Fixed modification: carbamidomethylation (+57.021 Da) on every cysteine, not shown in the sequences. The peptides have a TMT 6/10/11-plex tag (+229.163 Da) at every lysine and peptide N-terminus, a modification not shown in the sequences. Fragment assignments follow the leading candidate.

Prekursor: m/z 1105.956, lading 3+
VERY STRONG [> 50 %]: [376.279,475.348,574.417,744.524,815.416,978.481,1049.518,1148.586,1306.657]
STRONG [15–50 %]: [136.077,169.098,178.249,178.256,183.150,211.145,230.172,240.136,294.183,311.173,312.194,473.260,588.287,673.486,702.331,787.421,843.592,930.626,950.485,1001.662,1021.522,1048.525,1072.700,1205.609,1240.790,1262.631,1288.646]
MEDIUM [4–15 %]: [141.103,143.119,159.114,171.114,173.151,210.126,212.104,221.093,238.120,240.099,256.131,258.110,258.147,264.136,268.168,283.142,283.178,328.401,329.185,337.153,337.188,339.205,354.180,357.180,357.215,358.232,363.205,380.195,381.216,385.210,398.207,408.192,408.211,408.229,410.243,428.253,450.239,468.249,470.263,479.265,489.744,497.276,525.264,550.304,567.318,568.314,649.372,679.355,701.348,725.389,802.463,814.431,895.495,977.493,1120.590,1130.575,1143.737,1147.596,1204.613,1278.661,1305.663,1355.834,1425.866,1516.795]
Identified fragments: 376.279: y1 +K | 475.348: y2 +V | 574.417: y3 +V | 673.486: y4 +V | 744.524: y5 +A | 843.592: y6 +V | 930.626: y7 +S | 1001.662: y8 +A | 1072.700: y9 +A | 1143.737: y10 +A | 1240.790: y11 +P | 1425.866: y13 +AN | 358.232: b2 +GA | 473.260: b3 +D | 588.287: b4 +N(+0.98) | 702.331: b5 +N | 815.416: b6 +L | 978.481: b7 +Y | 1049.518: b8 +A | 1148.586: b9 +V | 1205.609: b10 +G | 1306.657: b11 +T | 1516.795: b13 +PL | 1130.575: b9-H2O | 1288.646: b11-H2O | 787.421: a6 | 950.485: a7 | 1021.522: a8 | 1120.590: a9 | 1278.661: a11 | 141.103: int(PA-CO) | 143.119: int(AV-CO) | 169.098: int(PA) | 171.114: int(AV) | 183.150: int(PL-CO) | 211.145: int(PL) | 212.104: int(NP) | 238.120: int(GTP-H2O) | 240.136: int(PAA) | 256.131: int(GTP) | 258.147: int(VGT) | 283.142: int(ANP) | 294.183: int(TPL-H2O) | 311.173: int(PAAA) | 312.194: int(TPL) | 329.185: int(AVGT) | 354.180: int(ANPA) | 357.215: int(SVAV) | 398.207: int(PAAAS) | 497.276: int(PAAASV) | 136.077: immonium Y | 230.172: cleaved tag
Peptide candidates: {"GADN(+0.98)NLYAVGTPLTSSVANPAAASVAVVVK": "95%"}
Intensity explained: 80%
Cleavages seen: 23 of 29
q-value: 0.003
Organism: Desulfitobacterium hafniense

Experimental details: The sample originates from Desulfitobacterium hafniense DCB-2. Experimental condition: strain: DCB-2; material: cells; extract: OFF-Gel peptide fraction; fraction: 01. The protease here was trypsin. Mass spectrometer Orbitrap Fusion Lumos, fragmentation HCD.